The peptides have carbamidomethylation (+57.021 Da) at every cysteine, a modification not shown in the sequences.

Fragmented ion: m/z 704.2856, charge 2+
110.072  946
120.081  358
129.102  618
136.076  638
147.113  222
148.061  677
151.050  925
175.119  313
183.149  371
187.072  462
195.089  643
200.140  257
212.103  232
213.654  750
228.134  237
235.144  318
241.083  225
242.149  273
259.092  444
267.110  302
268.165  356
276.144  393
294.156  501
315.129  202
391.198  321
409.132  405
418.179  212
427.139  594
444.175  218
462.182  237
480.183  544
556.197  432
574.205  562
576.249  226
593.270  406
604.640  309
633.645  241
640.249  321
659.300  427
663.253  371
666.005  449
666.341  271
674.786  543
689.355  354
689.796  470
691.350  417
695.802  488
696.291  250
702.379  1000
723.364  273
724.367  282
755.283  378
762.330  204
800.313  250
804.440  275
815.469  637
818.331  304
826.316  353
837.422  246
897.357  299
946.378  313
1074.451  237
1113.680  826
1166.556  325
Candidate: EHCFPFQQGEE
Estimated probability: 0.99
Modifications: only the fixed ones | Molecular formula: C61H82N16O21S | Monoisotopic mass: 1406.5561 Da | Precursor mass error: +0.4 ppm | Intensity explained: 25% | Cleavages seen: 7 of 10 | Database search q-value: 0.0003 | Taxon: Danio rerio | Residues the ladder does not order: E1-H2, P5-F6, G9-E10
Explained peaks:
110.072  946 "imm(H)"
120.081  358 "imm(F)"
129.102  618 "?"
136.076  638 "?"
147.113  222 "?"
148.061  677 "y1+"
151.050  925 "?"
175.119  313 "?"
183.149  371 "?"
187.072  462 "?"
195.089  643 "?"
200.140  257 "?"
212.103  232 "?"
213.654  750 "?"
228.134  237 "?"
235.144  318 "?"
241.083  225 "?"
242.149  273 "?"
259.092  444 "y2-H2O+"
267.110  302 "b2+"
268.165  356 "?"
276.144  393 "?"
294.156  501 "?"
315.129  202 "internal QGE"
391.198  321 "?"
409.132  405 "b3-H2O+"
418.179  212 "?"
427.139  594 "b3+"
444.175  218 "y4-H2O+"
462.182  237 "y4+"
480.183  544 "?"
556.197  432 "b4-H2O+"
574.205  562 "b4+"
576.249  226 "?"
593.270  406 "?"
604.640  309 "?"
633.645  241 "?"
640.249  321 "?"
659.300  427 "?"
663.253  371 "?"
666.005  449 "?"
666.341  271 "?"
674.786  543 "?"
689.355  354 "?"
689.796  470 "?"
691.350  417 "?"
695.802  488 "?"
696.291  250 "?"
702.379  1000 "?"
723.364  273 "?"
724.367  282 "?"
755.283  378 "?"
762.330  204 "?"
800.313  250 "b6-H2O+"
804.440  275 "?"
815.469  637 "?"
818.331  304 "b6+"
826.316  353 "?"
837.422  246 "?"
897.357  299 "?"
946.378  313 "b7+"
1074.451  237 "b8+"
1113.680  826 "?"
1166.556  325 "?"

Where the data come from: Source species: Danio rerio. Sample details: material: gastrointestinal tract. The peptides result from digestion with trypsin. Which instrument and fragmentation? Q Exactive HF and HCD.